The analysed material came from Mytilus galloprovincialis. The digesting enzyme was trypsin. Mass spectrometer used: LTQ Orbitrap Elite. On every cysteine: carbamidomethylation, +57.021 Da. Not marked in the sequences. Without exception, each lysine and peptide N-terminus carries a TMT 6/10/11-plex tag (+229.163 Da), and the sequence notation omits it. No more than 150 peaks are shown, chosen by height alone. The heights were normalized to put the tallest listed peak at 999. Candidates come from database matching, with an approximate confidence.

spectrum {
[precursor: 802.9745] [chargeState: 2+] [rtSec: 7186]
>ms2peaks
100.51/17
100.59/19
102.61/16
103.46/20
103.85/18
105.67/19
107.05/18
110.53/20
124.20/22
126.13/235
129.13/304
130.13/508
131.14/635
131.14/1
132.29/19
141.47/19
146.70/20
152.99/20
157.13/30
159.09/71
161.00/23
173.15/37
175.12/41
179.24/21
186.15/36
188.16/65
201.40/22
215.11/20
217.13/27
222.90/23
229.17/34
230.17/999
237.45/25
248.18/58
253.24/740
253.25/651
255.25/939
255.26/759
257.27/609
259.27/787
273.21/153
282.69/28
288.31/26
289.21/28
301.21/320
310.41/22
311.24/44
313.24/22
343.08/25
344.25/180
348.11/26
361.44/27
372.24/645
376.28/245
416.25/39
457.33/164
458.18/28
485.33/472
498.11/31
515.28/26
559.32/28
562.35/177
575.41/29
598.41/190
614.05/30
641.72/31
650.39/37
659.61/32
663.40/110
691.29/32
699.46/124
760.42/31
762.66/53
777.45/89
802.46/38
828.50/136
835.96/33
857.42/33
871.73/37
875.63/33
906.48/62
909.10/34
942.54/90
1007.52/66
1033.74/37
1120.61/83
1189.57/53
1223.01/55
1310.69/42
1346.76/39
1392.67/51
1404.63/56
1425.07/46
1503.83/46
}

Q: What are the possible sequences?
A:
  AAIITENTWK (99%)

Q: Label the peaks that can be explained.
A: reporter ion at 126.13, reporter ion at 129.13, reporter ion at 130.13, reporter ion at 131.14, reporter ion at 131.14, W immonium at 159.09, intact tag at 230.17, a1 at 273.21, b1 at 301.21, a2 at 344.25, b2 at 372.24, y1 at 376.28, a3 at 457.33, b3 at 485.33, y2 at 562.35, b4 at 598.41, y3 at 663.40, b5 at 699.46, y4-NH3 at 760.42, y4 at 777.45, b6 at 828.50, y5 at 906.48, b7 at 942.54, y6 at 1007.52, y7 at 1120.61

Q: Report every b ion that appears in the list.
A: b1, b2, b3, b4, b5, b6 and b7.

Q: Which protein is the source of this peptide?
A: Tryptophan--tRNA ligase, mitochondrial (MGAL_10B089728, A0A8B6BGB8), residues 328 to 337.

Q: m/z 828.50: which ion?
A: m/z 828.50 is assigned as b6, that is, the first 6 residues (AAIITE), charge 1+.